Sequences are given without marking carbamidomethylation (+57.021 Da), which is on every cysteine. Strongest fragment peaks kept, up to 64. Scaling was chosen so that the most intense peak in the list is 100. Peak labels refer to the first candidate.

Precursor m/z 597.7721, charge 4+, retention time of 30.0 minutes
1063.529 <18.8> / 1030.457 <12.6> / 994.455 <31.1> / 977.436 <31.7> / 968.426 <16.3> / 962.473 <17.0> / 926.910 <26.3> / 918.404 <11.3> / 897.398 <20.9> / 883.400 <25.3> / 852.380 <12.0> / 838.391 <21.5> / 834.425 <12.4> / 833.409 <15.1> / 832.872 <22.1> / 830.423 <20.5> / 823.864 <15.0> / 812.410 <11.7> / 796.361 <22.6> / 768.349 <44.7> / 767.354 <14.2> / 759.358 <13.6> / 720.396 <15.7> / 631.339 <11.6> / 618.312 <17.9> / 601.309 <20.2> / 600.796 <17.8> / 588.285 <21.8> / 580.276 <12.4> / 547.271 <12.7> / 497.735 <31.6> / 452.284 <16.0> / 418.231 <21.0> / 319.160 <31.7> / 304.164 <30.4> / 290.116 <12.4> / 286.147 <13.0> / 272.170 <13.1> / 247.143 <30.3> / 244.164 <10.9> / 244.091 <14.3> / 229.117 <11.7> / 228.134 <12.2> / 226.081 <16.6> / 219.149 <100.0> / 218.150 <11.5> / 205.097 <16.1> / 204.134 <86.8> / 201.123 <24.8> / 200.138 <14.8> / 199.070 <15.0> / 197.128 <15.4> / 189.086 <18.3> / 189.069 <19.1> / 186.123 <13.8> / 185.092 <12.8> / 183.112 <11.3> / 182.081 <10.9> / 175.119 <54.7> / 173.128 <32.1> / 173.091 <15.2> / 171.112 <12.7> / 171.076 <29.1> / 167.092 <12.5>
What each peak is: 219.149 = a2 | 204.134 = y2 | 768.349 = y14²⁺ | 977.436 = y18²⁺ | 319.160 = y3 | 304.164 = b3 | 247.143 = b2 | 171.076 = TS-H2O internal | 926.910 = y17²⁺ | 883.400 = y16²⁺ | 201.123 = EV-CO internal | 832.872 = y15²⁺ | 418.231 = y4 | 189.069 = GM internal | 1063.529 = y10 | 189.086 = TS internal | 618.312 = y6 | 600.796 = y11²⁺ | 962.473 = y9 | 968.426 = y18-H2O²⁺ | 205.097 = FG internal | 823.864 = y15-H2O²⁺ | 200.138 = KA internal | 186.123 = y2-H2O | 547.271 = y5 | 290.116 = GMT internal | 229.117 = EV internal | 918.404 = y17-NH3²⁺
Best hit: VFGMTSTEGYDHTESKAEVDGK (confidence 0.99)
PTMs: none
Calculated monoisotopic mass: 2387.0587 Da
Intensity explained: 54%
Source protein: Flavodoxin-like domain-containing protein (PTTT1_LOCUS35102, A0A8J9X989)

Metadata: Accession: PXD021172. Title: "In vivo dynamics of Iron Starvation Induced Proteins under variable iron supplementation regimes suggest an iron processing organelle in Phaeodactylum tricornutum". The analysed material came from Phaeodactylum tricornutum. Recorded for this sample: material: cells. Proteins were proteolysed with trypsin. The measurements were made on Q Exactive Plus.